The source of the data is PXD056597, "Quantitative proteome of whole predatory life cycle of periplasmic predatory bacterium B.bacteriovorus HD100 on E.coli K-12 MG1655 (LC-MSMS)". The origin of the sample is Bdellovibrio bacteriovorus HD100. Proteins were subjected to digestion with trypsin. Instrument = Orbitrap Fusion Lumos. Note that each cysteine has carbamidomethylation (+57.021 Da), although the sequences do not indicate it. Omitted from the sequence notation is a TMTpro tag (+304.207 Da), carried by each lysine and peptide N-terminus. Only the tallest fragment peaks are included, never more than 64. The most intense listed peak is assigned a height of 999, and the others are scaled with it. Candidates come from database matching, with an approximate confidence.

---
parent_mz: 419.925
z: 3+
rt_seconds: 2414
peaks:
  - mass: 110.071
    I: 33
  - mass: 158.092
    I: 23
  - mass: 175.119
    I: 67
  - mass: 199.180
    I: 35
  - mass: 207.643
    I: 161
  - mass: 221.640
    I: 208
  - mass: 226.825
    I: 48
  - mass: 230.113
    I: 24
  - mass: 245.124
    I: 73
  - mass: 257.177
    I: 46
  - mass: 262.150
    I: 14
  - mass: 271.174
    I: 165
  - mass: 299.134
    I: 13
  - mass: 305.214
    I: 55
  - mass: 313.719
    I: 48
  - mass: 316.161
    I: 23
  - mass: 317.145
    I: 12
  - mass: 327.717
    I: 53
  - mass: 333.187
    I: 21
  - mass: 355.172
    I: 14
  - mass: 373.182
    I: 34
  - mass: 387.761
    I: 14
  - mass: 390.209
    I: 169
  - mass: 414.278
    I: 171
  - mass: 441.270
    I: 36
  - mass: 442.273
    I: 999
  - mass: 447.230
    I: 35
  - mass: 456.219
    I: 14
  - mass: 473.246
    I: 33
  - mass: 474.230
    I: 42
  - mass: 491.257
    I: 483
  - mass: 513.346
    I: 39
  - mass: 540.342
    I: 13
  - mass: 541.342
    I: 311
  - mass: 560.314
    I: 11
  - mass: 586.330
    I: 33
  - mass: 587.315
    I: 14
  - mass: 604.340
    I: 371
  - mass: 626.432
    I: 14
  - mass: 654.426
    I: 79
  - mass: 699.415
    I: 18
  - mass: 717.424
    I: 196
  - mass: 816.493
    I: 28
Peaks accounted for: 175.119 [y1] | 262.150 [y2] | 333.187 [y3] | 390.209 [y4] | 491.257 [y5] | 604.340 [y6] | 717.424 [y7] | 816.493 [y8] | 442.273 [b1] | 221.640 [b1(2+)] | 541.342 [b2] | 271.174 [b2(2+)] | 654.426 [b3] | 327.717 [b3(2+)] | 158.092 [y1-17] | 245.124 [y2-17] | 316.161 [y3-17] | 373.182 [y4-17] | 473.246 [y5-18] | 474.230 [y5-17] | 586.330 [y6-18] | 587.315 [y6-17] | 699.415 [y7-18] | 414.278 [a1] | 513.346 [a2] | 626.432 [a3] | 230.113 [internal TGA] | 317.145 [internal TGAS] | 110.071 [imm. H] | 305.214 [whole tag]
Assignment: HVLITGASR
Probability: 99%
Modifications: only the fixed ones
Chemical formula: C49[13C]7H97N15[15N]2O15
Intensity explained: 89%
Source protein: Probable short-chain dehydrogenase (Bd3130, Q6MIM4)
Organism: Bdellovibrio bacteriovorus
Precursor neutral mass: 1256.753 Da
Order not shown by the fragments: none